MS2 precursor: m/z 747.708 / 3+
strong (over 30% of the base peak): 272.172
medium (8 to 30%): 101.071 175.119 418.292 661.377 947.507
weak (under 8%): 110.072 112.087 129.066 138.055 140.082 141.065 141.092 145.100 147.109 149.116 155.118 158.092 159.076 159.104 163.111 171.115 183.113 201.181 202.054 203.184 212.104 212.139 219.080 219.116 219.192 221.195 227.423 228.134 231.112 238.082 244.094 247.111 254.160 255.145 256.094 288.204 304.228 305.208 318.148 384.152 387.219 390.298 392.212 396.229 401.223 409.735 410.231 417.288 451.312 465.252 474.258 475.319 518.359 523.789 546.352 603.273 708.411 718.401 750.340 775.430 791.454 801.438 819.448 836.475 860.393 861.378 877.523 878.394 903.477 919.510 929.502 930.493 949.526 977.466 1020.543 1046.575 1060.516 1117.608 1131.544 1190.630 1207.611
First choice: [iTRAQ8plex]-IGADGTQVAM[Oxidation]VQFTDDPR
Match confidence: confident
PTMs: an iTRAQ 8-plex tag on the N-terminus and oxidation on M10 | Chemical formula: C88[13C]7H153N26[15N]O33S | Backbone bonds with an ion: 15 of 17 | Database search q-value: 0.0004
Assignments:
101.071,Q immonium
112.087,R-NH3 immonium
129.066,GA internal
141.065,GT-H2O internal
158.092,y1-NH3
159.076,GT internal
175.119,y1
219.080,AM[Oxidation] internal
219.116,M[Oxidation]V-CO internal
228.134,QV internal
244.094,GAD internal
247.111,M[Oxidation]V internal
254.160,y2-H2O
255.145,y2-NH3
272.172,y2
318.148,VAM[Oxidation] internal
390.298,a1
418.292,b1
475.319,b2
518.359,a3
546.352,b3
603.273,y5
661.377,b4
718.401,b5
750.340,y6
791.454,a6
801.438,b6-H2O
819.448,b6
860.393,y7-H2O
861.378,y7-NH3
878.394,y7
919.510,a7
929.502,b7-H2O
930.493,b7-NH3
947.507,b7
977.466,y8
1046.575,b8
1117.608,b9
1131.544,y10-CH4SO

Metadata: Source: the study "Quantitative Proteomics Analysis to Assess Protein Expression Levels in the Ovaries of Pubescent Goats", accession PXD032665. This sample is of Capra hircus origin. Ovarian proteins extracted, trypsin digested, iTRAQ labelled and pooled; Easy-nLC 1200 C18 nano-LC (60 min gradient) coupled to Orbitrap Exploris 480, nano-ESI positive, data-dependent acquisition with HCD. Cleaved with trypsin.